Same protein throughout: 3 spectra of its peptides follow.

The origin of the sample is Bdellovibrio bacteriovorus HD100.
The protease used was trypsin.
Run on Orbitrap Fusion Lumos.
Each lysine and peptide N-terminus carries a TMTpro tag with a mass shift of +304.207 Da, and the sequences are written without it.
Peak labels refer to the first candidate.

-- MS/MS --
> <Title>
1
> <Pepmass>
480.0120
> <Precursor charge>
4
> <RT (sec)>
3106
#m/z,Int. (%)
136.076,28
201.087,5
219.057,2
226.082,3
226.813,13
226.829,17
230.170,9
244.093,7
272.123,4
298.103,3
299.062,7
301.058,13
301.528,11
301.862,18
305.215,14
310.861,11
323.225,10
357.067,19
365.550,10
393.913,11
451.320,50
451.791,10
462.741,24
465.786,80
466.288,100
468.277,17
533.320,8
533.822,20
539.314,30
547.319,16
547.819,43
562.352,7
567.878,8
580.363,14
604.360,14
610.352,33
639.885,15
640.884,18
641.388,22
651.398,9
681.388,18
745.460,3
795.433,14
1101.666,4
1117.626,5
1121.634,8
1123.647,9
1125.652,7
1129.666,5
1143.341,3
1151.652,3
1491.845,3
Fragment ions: y1 (451.320) | y2 (580.363) | y3 (651.398) | b1 (468.277) | b2 (539.314) | b3 (610.352) | b4 (681.388) | b5 (795.433) | y2-H2O (562.352) | int(EAA) (272.123) | immonium Y (136.076) | intact tag (305.215)
Putative peptide: YAAANEAAAEAEK
Chance of being right: 99%

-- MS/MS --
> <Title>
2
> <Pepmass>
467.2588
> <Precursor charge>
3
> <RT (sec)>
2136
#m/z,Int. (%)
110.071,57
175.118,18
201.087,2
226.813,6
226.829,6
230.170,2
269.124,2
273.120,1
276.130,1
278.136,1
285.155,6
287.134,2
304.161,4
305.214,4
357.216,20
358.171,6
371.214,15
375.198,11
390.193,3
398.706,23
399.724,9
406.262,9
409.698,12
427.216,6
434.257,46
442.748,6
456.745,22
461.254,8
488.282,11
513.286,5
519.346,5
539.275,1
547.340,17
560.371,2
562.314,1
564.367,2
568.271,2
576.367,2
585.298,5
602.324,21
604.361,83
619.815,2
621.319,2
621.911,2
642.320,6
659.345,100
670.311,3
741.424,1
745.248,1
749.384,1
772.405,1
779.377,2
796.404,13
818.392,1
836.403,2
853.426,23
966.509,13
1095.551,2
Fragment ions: y1 (175.118) | y2 (304.161) | y3 (375.198) | y4 (488.282) | y5 (602.324) | y6 (659.345) | y7 (796.404) | y7++ (398.706) | y8 (853.426) | y8++ (427.216) | y9 (966.509) | b1 (434.257) | b2 (547.340) | b3 (604.361) | b4 (741.424) | b4++ (371.214) | b5++ (399.724) | b6++ (456.745) | b7++ (513.286) | y2-NH3 (287.134) | y3-NH3 (358.171) | y5-NH3 (585.298) | y6-NH3 (642.320) | y7-NH3 (779.377) | y7-NH3++ (390.193) | y8-NH3 (836.403) | a1 (406.262) | a2 (519.346) | a3 (576.367) | p-H2O+++ (461.254) | int(AE) (201.087) | int(GNL) (285.155) | immonium H (110.071) | intact tag (305.214)
Putative peptide: EIGHGNLAER
Chance of being right: 99%

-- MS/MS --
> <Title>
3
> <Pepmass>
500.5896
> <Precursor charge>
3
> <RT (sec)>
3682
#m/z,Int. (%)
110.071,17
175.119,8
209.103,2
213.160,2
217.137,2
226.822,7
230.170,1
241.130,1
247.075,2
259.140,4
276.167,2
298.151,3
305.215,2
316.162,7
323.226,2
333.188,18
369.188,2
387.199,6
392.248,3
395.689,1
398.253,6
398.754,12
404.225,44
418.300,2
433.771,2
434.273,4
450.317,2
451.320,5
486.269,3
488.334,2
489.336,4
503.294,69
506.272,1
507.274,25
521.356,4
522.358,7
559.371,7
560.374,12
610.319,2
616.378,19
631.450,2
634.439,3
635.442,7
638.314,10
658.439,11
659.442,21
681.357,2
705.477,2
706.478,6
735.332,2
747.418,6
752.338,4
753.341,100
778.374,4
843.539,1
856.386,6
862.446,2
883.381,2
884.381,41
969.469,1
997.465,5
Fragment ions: y1 (175.119) | y2 (276.167) | y3 (333.188) | y4 (404.225) | y5 (503.294) | y6 (616.378) | y7 (747.418) | y8 (862.446) | b1 (392.248) | b2 (507.274) | b3 (638.314) | b4 (753.341) | b5 (884.381) | b6 (997.465) | y2-NH3 (259.140) | y3-NH3 (316.162) | y4-NH3 (387.199) | y5-NH3 (486.269) | b4-H2O (735.332) | a3 (610.319) | a5 (856.386) | a6 (969.469) | int(IV) (213.160) | int(DM) (247.075) | intact tag (305.215)
Putative peptide: SDMDMIVAGTR
Chance of being right: 99%
Looks chimeric with: LAAVHALAK, charge 3, m/z 501.33; its peaks: y1 (451.320) | b2 (489.336) | y2 (522.358) | b3 (560.374) | y3 (635.442) | b4 (659.442) | y4 (706.478) | y5 (843.539)

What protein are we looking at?
Polyribonucleotide nucleotidyltransferase (pnp, Q6MMS2).

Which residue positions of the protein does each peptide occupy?
SDMDMIVAGTR (170-180), YAAANEAAAEAEK (265-277), EIGHGNLAER (403-412).

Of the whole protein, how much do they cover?
They cover 5% of the protein, 34 of its 697 residues.